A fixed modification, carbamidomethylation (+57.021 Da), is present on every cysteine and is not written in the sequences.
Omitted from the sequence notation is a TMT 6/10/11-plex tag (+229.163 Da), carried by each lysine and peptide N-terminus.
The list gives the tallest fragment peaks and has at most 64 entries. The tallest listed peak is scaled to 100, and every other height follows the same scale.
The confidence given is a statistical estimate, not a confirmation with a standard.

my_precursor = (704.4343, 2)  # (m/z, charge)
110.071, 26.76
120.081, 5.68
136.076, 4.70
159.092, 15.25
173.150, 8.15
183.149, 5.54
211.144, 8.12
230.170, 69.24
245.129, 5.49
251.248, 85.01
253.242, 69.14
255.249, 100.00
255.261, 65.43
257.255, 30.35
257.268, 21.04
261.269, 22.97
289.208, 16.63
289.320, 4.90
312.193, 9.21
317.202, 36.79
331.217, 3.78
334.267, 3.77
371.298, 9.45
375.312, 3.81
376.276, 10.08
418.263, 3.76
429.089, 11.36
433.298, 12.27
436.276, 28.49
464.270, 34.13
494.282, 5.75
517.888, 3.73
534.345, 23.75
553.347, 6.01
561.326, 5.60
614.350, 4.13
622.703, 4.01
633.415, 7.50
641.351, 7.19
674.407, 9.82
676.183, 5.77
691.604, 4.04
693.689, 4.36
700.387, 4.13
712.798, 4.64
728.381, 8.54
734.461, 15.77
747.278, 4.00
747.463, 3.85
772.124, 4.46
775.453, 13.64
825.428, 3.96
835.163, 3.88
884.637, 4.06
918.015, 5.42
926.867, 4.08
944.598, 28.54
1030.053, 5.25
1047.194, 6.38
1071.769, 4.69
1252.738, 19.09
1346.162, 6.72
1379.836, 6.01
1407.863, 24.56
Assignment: SFPLTVTGK, very high, 99%
PTMs: only the fixed ones; Bond coverage: 8 of 8; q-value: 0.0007; From protein: Medium-chain acyl-CoA ligase ACSF2, mitochondrial (A0A3Q2E2I4); Location: 586-594; Protein's organism: Cyprinodon variegatus; Measured neutral mass: 1406.854 Da
Peaks accounted for:
110.071, 26.76 = ?
120.081, 5.68 = F immonium
136.076, 4.70 = ?
159.092, 15.25 = ?
173.150, 8.15 = ?
183.149, 5.54 = ?
211.144, 8.12 = ?
230.170, 69.24 = intact tag
245.129, 5.49 = ?
251.248, 85.01 = ?
253.242, 69.14 = ?
255.249, 100.00 = ?
255.261, 65.43 = ?
257.255, 30.35 = ?
257.268, 21.04 = ?
261.269, 22.97 = ?
289.208, 16.63 = a(1)
289.320, 4.90 = ?
312.193, 9.21 = internal-PLT
317.202, 36.79 = b(1)
331.217, 3.78 = ?
334.267, 3.77 = ?
371.298, 9.45 = ?
375.312, 3.81 = ?
376.276, 10.08 = y(1)
418.263, 3.76 = ?
429.089, 11.36 = ?
433.298, 12.27 = y(2)
436.276, 28.49 = a(2)
464.270, 34.13 = b(2)
494.282, 5.75 = ?
517.888, 3.73 = ?
534.345, 23.75 = y(3)
553.347, 6.01 = ?
561.326, 5.60 = b(3)
614.350, 4.13 = ?
622.703, 4.01 = ?
633.415, 7.50 = y(4)
641.351, 7.19 = ?
674.407, 9.82 = b(4)
676.183, 5.77 = ?
691.604, 4.04 = ?
693.689, 4.36 = ?
700.387, 4.13 = ?
712.798, 4.64 = ?
728.381, 8.54 = ?
734.461, 15.77 = y(5)
747.278, 4.00 = ?
747.463, 3.85 = a(5)
772.124, 4.46 = ?
775.453, 13.64 = b(5)
825.428, 3.96 = ?
835.163, 3.88 = ?
884.637, 4.06 = ?
918.015, 5.42 = ?
926.867, 4.08 = ?
944.598, 28.54 = y(7)
1030.053, 5.25 = ?
1047.194, 6.38 = ?
1071.769, 4.69 = ?
1252.738, 19.09 = ?
1346.162, 6.72 = ?
1379.836, 6.01 = ?
1407.863, 24.56 = prec

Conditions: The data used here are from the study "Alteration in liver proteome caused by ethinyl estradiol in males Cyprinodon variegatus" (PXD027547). Sample origin: Cyprinodon variegatus. The sample: run type: fraction series; material: liver; sex: male; TMT mix: 5 ethinyl estradiol 100 ng/L pools and 5 solvent control (DMSO) pools; time: 7 days exposure. Peptides were produced with trypsin as the protease. Acquired on LTQ Orbitrap Elite.